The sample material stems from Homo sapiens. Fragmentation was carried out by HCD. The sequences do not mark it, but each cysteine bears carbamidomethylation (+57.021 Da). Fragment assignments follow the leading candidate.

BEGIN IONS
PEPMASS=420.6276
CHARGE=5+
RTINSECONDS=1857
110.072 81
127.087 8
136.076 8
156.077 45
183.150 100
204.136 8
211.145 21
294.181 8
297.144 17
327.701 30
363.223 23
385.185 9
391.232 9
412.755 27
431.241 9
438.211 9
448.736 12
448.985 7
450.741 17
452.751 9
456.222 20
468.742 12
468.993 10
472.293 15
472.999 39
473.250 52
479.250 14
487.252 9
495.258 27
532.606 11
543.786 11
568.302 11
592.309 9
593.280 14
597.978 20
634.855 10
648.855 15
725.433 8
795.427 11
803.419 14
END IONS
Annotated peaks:
  110.072 Imm-H
  156.077 y1
  183.150 a2
  211.145 b2
  294.181 int. PPV
  297.144 y5++
  385.185 y3
  431.241 int. PPVH
  438.211 y4-H2O
  450.741 y8++
  456.222 y4
  479.250 y9++
  532.606 y14+++
  568.302 int. PPVHH
  593.280 y5
  597.978 y16+++
  648.855 b12++
  803.419 y7
Suggested sequence: PIPPVHHLNHGPPLHATQH (0.99)
Calculated mass: 2098.0973 Da
Backbone bonds with an ion: 10 of 18
Protein match: Homeobox protein Meis2 (MEIS2, O14770)
Neutral mass: 2098.102 Da
Residues the ladder does not order: P1-I2, P4-V5, H6-H10, P13-L14, T17-Q18